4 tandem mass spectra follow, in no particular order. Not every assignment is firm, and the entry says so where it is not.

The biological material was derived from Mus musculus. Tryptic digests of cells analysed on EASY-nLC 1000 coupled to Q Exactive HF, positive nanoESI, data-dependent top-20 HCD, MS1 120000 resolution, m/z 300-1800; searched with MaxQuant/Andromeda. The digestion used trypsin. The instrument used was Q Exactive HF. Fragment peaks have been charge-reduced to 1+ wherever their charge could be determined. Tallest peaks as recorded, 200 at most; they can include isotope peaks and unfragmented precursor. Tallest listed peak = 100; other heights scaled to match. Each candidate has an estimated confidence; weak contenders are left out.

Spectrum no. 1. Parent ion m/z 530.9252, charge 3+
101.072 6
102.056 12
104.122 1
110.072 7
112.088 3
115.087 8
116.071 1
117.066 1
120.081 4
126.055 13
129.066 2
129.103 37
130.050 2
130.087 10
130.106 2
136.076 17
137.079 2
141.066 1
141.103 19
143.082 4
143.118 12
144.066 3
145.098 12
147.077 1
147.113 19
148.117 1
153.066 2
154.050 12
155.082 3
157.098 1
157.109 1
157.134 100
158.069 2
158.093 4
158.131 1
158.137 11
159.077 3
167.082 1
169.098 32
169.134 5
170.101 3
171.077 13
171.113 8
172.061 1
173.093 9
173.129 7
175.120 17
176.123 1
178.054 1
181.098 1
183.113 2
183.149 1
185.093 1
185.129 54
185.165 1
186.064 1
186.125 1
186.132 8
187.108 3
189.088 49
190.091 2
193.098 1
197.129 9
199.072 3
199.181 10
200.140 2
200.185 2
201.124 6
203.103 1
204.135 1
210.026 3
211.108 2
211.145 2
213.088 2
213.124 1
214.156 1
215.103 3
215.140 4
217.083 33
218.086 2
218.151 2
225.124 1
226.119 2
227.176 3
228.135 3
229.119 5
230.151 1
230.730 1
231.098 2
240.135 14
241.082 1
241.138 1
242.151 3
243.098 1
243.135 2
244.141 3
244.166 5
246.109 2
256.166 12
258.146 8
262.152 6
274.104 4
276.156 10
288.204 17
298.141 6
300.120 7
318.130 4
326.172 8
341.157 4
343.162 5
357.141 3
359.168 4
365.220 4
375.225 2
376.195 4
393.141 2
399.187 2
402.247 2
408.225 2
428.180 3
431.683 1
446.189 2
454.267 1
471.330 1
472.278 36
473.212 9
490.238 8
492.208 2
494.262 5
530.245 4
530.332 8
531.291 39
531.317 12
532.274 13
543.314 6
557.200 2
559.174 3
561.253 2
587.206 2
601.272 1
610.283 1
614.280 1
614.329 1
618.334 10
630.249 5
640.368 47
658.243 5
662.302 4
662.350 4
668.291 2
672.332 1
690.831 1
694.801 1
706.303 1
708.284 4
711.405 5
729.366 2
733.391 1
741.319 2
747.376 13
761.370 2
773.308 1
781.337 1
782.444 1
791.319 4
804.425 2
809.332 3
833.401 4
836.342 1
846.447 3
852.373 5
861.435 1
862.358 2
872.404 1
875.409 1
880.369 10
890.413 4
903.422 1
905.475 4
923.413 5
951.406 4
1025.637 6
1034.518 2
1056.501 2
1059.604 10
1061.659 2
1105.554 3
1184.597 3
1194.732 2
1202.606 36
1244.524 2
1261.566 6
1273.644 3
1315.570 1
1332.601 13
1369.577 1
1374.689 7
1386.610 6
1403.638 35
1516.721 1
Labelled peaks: [(147.113, "y1"), (276.156, "y2"), (375.225, "y3"), (472.278, "y4"), (543.314, "y5"), (640.368, "y6"), (711.405, "y7"), (782.444, "y8"), (1034.518, "y10"), (1105.554, "y11"), (1202.606, "y12"), (1273.644, "y13"), (1374.689, "y14"), (217.083, "b2"), (318.130, "b3"), (708.284, "b7"), (809.332, "b8"), (880.369, "b9"), (951.406, "b10"), (129.103, "y1-H2O"), (130.087, "y1-NH3"), (258.146, "y2-H2O"), (454.267, "y4-H2O"), (1184.597, "y12-H2O"), (199.072, "b2-H2O"), (300.120, "b3-H2O"), (791.319, "b8-H2O"), (862.358, "b9-H2O"), (189.088, "a2"), (781.337, "a8"), (852.373, "a9"), (923.413, "a10"), (240.135, "internal APA"), (326.172, "internal PVE"), (365.220, "internal PAPV"), (399.187, "internal ETAP"), (492.208, "internal PAE(na)TA"), (494.262, "internal PAPVE"), (102.056, "E immonium"), (130.106, "y1-H2O isotope"), (148.117, "y1 isotope"), (190.091, "a2 isotope"), (218.086, "b2 isotope"), (241.138, "internal APA isotope")]
Putative peptide: SETAPAETAAPAPVEK + a sodium ion in place of a proton (+21.982 Da) (site open)
Reliability: 0.90
Lower-ranked matches: -

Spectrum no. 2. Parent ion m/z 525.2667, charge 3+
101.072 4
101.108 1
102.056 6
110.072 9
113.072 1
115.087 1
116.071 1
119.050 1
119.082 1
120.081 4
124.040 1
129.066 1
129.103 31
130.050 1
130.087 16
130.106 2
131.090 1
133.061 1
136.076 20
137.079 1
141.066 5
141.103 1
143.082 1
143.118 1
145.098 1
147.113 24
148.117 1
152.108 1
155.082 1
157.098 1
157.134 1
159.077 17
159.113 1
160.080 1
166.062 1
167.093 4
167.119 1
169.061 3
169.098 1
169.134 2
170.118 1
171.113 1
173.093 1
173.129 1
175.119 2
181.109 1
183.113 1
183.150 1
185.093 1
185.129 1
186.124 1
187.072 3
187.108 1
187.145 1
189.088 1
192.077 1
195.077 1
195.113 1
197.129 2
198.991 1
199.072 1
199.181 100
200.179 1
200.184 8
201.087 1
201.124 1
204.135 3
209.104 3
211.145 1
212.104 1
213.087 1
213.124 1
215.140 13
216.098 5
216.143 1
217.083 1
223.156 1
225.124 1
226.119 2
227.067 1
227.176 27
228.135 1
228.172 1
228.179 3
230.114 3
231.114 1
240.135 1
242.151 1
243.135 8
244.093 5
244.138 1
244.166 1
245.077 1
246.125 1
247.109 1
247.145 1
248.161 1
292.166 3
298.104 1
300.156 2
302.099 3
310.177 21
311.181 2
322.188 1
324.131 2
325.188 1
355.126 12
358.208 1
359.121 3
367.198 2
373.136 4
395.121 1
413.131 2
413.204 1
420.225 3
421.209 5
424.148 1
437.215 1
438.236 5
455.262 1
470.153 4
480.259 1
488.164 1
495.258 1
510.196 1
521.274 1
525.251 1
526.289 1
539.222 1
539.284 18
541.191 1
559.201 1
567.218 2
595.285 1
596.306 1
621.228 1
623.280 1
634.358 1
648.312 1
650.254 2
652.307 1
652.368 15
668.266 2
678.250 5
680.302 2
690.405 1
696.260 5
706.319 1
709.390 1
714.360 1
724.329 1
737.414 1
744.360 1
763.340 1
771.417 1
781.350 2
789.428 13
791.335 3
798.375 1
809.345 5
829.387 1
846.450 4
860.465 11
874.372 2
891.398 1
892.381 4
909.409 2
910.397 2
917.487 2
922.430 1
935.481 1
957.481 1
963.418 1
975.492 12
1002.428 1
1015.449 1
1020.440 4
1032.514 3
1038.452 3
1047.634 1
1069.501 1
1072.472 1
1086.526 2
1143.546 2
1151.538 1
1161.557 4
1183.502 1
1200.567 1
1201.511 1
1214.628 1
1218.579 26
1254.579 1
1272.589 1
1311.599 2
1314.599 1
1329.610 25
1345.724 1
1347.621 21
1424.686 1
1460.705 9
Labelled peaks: [(147.113, "y1"), (310.177, "y2"), (438.236, "y3"), (539.284, "y4"), (652.368, "y5"), (789.428, "y6"), (860.465, "y7"), (975.492, "y8"), (1161.557, "y9"), (1218.579, "y10"), (1347.621, "y11"), (1460.705, "y12"), (227.176, "b2"), (922.430, "b8"), (129.103, "y1-H2O"), (130.087, "y1-NH3"), (292.166, "y2-H2O"), (420.225, "y3-H2O"), (421.209, "y3-NH3"), (521.274, "y4-H2O"), (634.358, "y5-H2O"), (771.417, "y6-H2O"), (957.481, "y8-H2O"), (1143.546, "y9-H2O"), (1200.567, "y10-H2O"), (1329.610, "y11-H2O"), (199.181, "a2"), (159.077, "internal EG-CO"), (169.061, "internal EG-H2O"), (181.109, "internal AH-CO"), (187.072, "internal EG"), (187.145, "internal LT-CO"), (197.129, "internal LT-H2O"), (209.104, "internal AH"), (212.104, "internal TQ-H2O"), (215.140, "internal LT"), (216.098, "internal GE(cam)-CO"), (225.124, "internal LE-H2O"), (230.114, "internal TQ"), (243.135, "internal LE"), (244.093, "internal GE(cam)"), (300.156, "internal LEG"), (302.099, "internal E(cam)D"), (322.188, "internal AHL"), (324.131, "internal DAH"), (355.126, "internal EGE(cam)-H2O"), (359.121, "internal GE(cam)D"), (373.136, "internal EGE(cam)"), (437.215, "internal DAHL"), (480.259, "internal HLTQ"), (488.164, "internal EGE(cam)D"), (510.196, "internal E(cam)DAH"), (101.072, "Q immonium"), (101.108, "K immonium"), (102.056, "E immonium"), (110.072, "H immonium"), (136.076, "Y immonium"), (130.106, "y1-H2O isotope"), (131.090, "y1-NH3 isotope"), (137.079, "Y immonium isotope"), (148.117, "y1 isotope"), (160.080, "internal EG-CO isotope"), (200.184, "a2 isotope"), (216.143, "internal LT isotope"), (228.179, "b2 isotope"), (244.138, "internal LE isotope"), (311.181, "y2 isotope")]
Putative peptide: LLEGE(cam)DAHLTQYK
Reliability: 0.45
Lower-ranked matches: LLEGED(cam)AHLTQYK [0.15]; LLE(cam)GEDAHLTQYK [0.10]; LLEGEDAH(cam)LTQYK [0.05]
Same sequence; the site is what is uncertain.

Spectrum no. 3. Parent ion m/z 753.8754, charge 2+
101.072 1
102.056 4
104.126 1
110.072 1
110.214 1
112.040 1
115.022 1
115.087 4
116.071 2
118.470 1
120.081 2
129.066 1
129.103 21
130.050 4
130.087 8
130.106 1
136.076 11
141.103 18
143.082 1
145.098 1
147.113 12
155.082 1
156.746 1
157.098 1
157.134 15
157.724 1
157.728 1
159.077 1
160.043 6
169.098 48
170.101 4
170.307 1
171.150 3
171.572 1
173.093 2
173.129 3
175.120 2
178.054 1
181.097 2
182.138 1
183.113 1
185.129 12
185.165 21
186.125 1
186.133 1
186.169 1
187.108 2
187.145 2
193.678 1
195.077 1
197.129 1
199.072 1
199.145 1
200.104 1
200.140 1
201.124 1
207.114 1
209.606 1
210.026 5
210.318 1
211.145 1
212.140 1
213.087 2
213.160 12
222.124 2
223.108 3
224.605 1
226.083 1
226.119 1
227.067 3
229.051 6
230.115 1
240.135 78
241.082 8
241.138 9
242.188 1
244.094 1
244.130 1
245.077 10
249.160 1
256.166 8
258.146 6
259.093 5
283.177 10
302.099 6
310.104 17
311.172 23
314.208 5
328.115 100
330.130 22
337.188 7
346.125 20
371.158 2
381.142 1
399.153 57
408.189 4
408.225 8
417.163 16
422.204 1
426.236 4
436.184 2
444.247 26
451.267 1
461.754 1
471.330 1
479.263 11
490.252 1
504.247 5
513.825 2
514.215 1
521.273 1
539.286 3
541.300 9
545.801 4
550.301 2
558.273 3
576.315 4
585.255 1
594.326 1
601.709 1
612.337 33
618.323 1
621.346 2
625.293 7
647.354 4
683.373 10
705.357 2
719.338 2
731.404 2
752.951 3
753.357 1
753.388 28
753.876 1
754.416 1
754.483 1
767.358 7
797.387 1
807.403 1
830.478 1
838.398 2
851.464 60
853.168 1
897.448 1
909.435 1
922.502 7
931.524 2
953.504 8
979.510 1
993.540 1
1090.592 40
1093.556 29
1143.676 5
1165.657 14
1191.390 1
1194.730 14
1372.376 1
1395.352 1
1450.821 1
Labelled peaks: [(147.113, "y1"), (444.247, "y4"), (612.337, "y6"), (683.373, "y7"), (851.464, "y9"), (426.236, "y9 2+"), (922.502, "y10"), (461.754, "y10 2+"), (993.540, "y11"), (1090.592, "y12"), (545.801, "y12 2+"), (245.077, "b2"), (346.125, "b3"), (417.163, "b4"), (514.215, "b5"), (585.255, "b6"), (129.103, "y1-H2O"), (130.087, "y1-NH3"), (258.146, "y2-H2O"), (594.326, "y6-H2O"), (227.067, "b2-H2O"), (328.115, "b3-H2O"), (399.153, "b4-H2O"), (753.876, "prec 2+"), (115.087, "internal AA-CO"), (141.103, "internal AP-CO"), (143.082, "internal AA"), (145.098, "internal TA-CO"), (155.082, "internal TA-H2O"), (169.098, "internal AP"), (173.093, "internal TA"), (240.135, "internal APA"), (311.172, "internal APAA"), (337.188, "internal PAAP"), (408.225, "internal PAAPA"), (479.263, "internal PAAPAA"), (102.056, "E immonium"), (130.106, "y1-H2O isotope"), (170.101, "internal AP isotope"), (241.138, "internal APA isotope")]
Putative peptide: (fo)-SETAPAAPAAPAPAEK
Reliability: 0.80
Lower-ranked matches: S(fo)ETAPAAPAAPAPAEK [0.05]
Same sequence; the site is what is uncertain.
Protein: Histone H1.4 (H1-4, P43274)

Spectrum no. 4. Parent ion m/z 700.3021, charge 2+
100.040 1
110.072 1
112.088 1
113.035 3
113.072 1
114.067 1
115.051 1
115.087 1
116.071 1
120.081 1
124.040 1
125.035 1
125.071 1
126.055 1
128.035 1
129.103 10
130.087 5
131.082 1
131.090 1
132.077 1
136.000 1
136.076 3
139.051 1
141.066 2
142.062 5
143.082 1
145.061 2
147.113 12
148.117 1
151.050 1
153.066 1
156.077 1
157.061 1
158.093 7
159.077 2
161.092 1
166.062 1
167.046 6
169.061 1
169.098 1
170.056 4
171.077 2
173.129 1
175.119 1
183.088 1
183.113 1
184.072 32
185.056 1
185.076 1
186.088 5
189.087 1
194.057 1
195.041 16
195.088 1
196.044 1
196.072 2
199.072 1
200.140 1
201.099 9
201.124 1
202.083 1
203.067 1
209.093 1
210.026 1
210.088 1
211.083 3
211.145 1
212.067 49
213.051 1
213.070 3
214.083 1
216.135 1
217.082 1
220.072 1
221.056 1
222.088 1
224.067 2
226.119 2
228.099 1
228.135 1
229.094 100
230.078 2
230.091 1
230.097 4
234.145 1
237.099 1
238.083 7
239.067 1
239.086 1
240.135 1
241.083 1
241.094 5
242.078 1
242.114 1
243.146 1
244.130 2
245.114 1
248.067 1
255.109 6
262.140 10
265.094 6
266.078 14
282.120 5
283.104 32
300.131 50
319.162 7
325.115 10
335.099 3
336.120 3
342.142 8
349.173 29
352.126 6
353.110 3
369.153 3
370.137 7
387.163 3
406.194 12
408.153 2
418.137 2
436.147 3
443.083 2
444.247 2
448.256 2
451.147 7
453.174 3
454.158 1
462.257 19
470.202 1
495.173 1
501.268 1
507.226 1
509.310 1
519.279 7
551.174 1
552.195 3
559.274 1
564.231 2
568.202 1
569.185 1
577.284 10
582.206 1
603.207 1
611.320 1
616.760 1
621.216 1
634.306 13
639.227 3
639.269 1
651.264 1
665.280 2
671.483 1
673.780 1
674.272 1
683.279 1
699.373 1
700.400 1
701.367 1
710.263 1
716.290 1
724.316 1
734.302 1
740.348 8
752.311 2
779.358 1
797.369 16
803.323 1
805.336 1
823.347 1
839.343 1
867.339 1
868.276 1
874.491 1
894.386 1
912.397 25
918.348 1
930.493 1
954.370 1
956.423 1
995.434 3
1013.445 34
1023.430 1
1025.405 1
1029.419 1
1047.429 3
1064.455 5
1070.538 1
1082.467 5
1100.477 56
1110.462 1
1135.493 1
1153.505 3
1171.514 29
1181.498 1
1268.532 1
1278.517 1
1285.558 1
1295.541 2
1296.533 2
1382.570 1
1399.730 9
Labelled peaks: [(147.113, "y1"), (262.140, "y2"), (349.173, "y3"), (462.257, "y4"), (634.306, "y5"), (797.369, "y6"), (912.397, "y7"), (1013.445, "y8"), (507.226, "y8 2+"), (1100.477, "y9"), (1171.514, "y10"), (1285.558, "y11"), (229.094, "b2"), (300.131, "b3"), (387.163, "b4"), (129.103, "y1-H2O"), (130.087, "y1-NH3"), (244.130, "y2-H2O"), (245.114, "y2-NH3"), (444.247, "y4-H2O"), (779.358, "y6-H2O"), (894.386, "y7-H2O"), (995.434, "y8-H2O"), (1082.467, "y9-H2O"), (1153.505, "y10-H2O"), (1268.532, "y11-NH3"), (211.083, "b2-H2O"), (212.067, "b2-NH3"), (282.120, "b3-H2O"), (283.104, "b3-NH3"), (369.153, "b4-H2O"), (370.137, "b4-NH3"), (470.202, "b5-H2O"), (201.099, "a2"), (131.082, "internal AS-CO"), (141.066, "internal AS-H2O"), (158.093, "internal NA-CO"), (159.077, "internal AS"), (161.092, "internal ST-CO"), (171.077, "internal ST-H2O"), (173.129, "internal LS-CO"), (183.113, "internal LS-H2O"), (185.056, "internal SD-H2O"), (186.088, "internal NA"), (189.087, "internal ST"), (199.072, "internal TD-H2O"), (201.124, "internal LS"), (203.067, "internal SD"), (217.082, "internal TD"), (336.120, "internal YD(cam)"), (451.147, "internal DYD(cam)"), (552.195, "internal TDYD(cam)"), (564.231, "internal DYD(cam)L"), (136.076, "Y immonium"), (131.090, "y1-NH3 isotope"), (148.117, "y1 isotope"), (213.070, "b2-NH3 isotope"), (230.097, "b2 isotope")]
Putative peptide: NNASTDYD(cam)LSDK
Reliability: 0.55
Lower-ranked matches: NNASTD(cam)YDLSDK [0.20]
Same sequence; the site is what is uncertain.